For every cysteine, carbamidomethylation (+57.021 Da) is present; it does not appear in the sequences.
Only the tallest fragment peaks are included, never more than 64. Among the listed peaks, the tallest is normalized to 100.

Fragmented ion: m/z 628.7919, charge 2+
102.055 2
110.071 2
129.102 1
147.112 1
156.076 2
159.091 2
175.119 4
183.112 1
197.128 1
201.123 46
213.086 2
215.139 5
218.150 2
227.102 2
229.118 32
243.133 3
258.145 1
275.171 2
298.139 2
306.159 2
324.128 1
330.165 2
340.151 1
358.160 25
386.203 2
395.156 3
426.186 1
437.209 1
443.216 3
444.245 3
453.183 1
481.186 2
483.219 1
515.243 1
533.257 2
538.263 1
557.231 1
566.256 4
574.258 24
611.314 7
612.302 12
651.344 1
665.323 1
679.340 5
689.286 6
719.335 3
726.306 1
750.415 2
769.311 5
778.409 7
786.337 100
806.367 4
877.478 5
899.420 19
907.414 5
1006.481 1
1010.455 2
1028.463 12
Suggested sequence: DLELPDMHMR [very strong, 99%]
Modifications: none
Monoisotopic mass: 1255.5689 Da
Error: +0.3 ppm
Intensity explained: 74%
Cleavages seen: 8 of 9
Measured neutral mass: 1255.569 Da
Explained peaks:
102.055 2 E immonium
110.071 2 H immonium
129.102 1 unknown
147.112 1 unknown
156.076 2 unknown
159.091 2 unknown
175.119 4 y1
183.112 1 unknown
197.128 1 unknown
201.123 46 a2
213.086 2 int(PD)
215.139 5 unknown
218.150 2 unknown
227.102 2 unknown
229.118 32 b2
243.133 3 unknown
258.145 1 unknown
275.171 2 unknown
298.139 2 unknown
306.159 2 y2
324.128 1 unknown
330.165 2 a3
340.151 1 b3-18
358.160 25 b3
386.203 2 unknown
395.156 3 unknown
426.186 1 y3-17
437.209 1 unknown
443.216 3 y3
444.245 3 unknown
453.183 1 unknown
481.186 2 int(PDMH)
483.219 1 unknown
515.243 1 unknown
533.257 2 unknown
538.263 1 unknown
557.231 1 y4-17
566.256 4 unknown
574.258 24 y4
611.314 7 unknown
612.302 12 unknown
651.344 1 unknown
665.323 1 unknown
679.340 5 unknown
689.286 6 y5
719.335 3 unknown
726.306 1 unknown
750.415 2 unknown
769.311 5 y6-17
778.409 7 unknown
786.337 100 y6
806.367 4 unknown
877.478 5 unknown
899.420 19 y7
907.414 5 unknown
1006.481 1 unknown
1010.455 2 y8-18
1028.463 12 y8
Probably co-isolated: LEDAHLVVVTSWEEQK, 3+, precursor 628.32. Ions: y1 147.112, b2 243.133, y2 275.171, y4 533.257, b5 566.256, b6 679.340, y5 719.335, b7 778.409, y6 806.367, b8 877.478, y7 907.414, y8 1006.481

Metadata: The protein sample was treated with trypsin for digestion. Analysis was carried out on Orbitrap Fusion Lumos.